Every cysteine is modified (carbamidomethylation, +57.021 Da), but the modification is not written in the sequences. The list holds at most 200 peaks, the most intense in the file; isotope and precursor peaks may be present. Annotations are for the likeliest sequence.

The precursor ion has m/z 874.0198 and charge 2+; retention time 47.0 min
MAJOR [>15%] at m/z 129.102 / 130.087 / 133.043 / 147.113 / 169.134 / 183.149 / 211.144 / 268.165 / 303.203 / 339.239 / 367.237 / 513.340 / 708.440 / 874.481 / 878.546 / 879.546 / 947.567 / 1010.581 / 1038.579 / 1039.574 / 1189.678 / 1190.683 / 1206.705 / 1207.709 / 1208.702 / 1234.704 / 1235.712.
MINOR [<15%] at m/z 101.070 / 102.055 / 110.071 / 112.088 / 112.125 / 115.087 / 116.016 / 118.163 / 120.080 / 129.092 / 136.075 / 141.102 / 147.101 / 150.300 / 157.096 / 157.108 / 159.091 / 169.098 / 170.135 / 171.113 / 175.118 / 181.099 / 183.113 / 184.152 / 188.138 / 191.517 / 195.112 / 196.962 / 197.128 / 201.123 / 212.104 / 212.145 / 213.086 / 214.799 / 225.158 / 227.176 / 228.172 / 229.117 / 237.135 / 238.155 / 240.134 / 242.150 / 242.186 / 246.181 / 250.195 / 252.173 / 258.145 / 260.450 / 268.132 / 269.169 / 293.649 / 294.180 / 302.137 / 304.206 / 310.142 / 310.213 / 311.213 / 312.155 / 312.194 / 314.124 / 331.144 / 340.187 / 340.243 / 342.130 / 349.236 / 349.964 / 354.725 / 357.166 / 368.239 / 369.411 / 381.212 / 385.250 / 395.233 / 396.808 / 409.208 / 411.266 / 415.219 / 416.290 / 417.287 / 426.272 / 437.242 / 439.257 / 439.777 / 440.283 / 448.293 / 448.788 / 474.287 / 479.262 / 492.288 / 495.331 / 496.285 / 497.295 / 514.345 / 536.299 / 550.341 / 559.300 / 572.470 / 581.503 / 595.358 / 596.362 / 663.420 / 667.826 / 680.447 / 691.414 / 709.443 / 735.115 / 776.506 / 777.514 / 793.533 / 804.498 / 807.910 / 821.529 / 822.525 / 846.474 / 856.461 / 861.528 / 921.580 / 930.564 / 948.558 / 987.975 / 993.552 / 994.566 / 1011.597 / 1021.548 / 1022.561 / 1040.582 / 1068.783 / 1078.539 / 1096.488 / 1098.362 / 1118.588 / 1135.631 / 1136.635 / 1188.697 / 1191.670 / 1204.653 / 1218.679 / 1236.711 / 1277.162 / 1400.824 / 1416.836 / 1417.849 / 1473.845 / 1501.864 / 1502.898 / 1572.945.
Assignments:
147.113  y_1 +K
246.181  y_2 +V
303.203  y_3 +G
416.290  y_4 +L
513.340  y_5 +P
496.285  b_4
595.358  b_5 +V
708.440  b_6 +L
821.529  b_7 +L
878.546  b_8 +G
439.777  b_8^2+
1038.579  b_9 +C
1135.631  b_10 +P
1234.704  b_11 +V
1501.864  b_14 +PLG
129.102  y_1-18
130.087  y_1-17
228.172  y_2-18
237.135  b_2-17
349.236  b_3-18
479.262  b_4-17
691.414  b_6-17
804.498  b_7-17
861.528  b_8-17
1021.548  b_9-17
680.447  a_6
793.533  a_7
1010.581  a_9
1206.705  a_11
268.165  internal PLG
294.180  internal PVP
310.213  internal VPL
331.144  internal LGC
340.187  internal PLE
367.237  internal VPLG
439.257  internal PLEV
102.055  imm. E
112.088  imm. R-17
133.043  imm. C(cam)
269.169  internal PLG isotope
304.206  y_3 isotope
368.239  internal VPLG isotope
514.345  y_5 isotope
596.362  b_5 isotope
709.443  b_6 isotope
822.525  b_7 isotope
879.546  b_8 isotope
1039.574  b_9 isotope
1040.582  b_9 2nd isotope
1136.635  b_10 isotope
1207.709  a_11 isotope
1235.712  b_11 isotope
1236.711  b_11 2nd isotope
Peptide: RPLEVLLGCPVPLGVK - almost certain
Modifications: only the fixed ones
Formula: C80H139N21O20S
Calculated mass: 1746.0226 Da
Precursor error: +1.4 ppm
Explained intensity: 58%
Order not fixed by the main ion series: R1-E4

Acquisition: Fragment ions were generated by HCD. Origin: chemical peptide synthesis.